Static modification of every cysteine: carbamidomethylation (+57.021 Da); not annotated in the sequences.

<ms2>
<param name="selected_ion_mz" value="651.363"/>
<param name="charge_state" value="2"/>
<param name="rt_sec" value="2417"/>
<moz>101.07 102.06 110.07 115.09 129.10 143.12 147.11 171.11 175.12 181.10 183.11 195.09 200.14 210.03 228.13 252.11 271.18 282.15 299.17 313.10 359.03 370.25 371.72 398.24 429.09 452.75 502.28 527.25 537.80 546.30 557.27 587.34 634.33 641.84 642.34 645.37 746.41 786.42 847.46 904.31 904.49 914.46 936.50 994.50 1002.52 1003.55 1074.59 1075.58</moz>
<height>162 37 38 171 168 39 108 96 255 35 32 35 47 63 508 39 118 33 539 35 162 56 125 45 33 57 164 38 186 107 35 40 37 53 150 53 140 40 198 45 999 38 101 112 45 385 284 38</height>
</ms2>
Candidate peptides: {"GAVAVGTTVKNER": "99%"}
Molecular formula: C54H96N18O19
Matched intensity: 71%
Cleavages seen: 9 of 12
Protein match: LP12049p (Dmel\CG5506, Q9VVM2)
Taxon: Drosophila melanogaster
Measured neutral mass: 1300.711 Da
Order taken from the database: G1-A2, K10-E12
Marked peaks: y1 at 175.12, y4 at 546.30, y5 at 645.37, y6 at 746.41, y7 at 847.46, y8 at 904.49, y8++ at 452.75, y9 at 1003.55, y9++ at 502.28, y10 at 1074.59, y10++ at 537.80, y11++ at 587.34, b3 at 228.13, b4 at 299.17, b5 at 398.24, a2 at 101.07, a3 at 200.14, a4 at 271.18, a5 at 370.25, internal AV-CO at 143.12, internal AV at 171.11, E immonium at 102.06

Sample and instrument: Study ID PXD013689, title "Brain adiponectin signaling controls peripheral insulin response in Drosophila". Sample species: Drosophila melanogaster. Co-immunoprecipitation mass spectrometry was used to find endogenous interactors of the Drosophila adiponectin receptor (AdipoR). Myc-tagged AdipoR was pulled down with anti-Myc beads from larvae that express it ubiquitously. Wild-type larvae and larvae expressing an unrelated Myc-tagged seven-pass membrane protein (Smo-myc) served as negative controls, and co-expression with human adiponectin served as a positive control, each in triplicate. The proteins underwent trypsin digestion. Measurements were performed with Q Exactive as the instrument.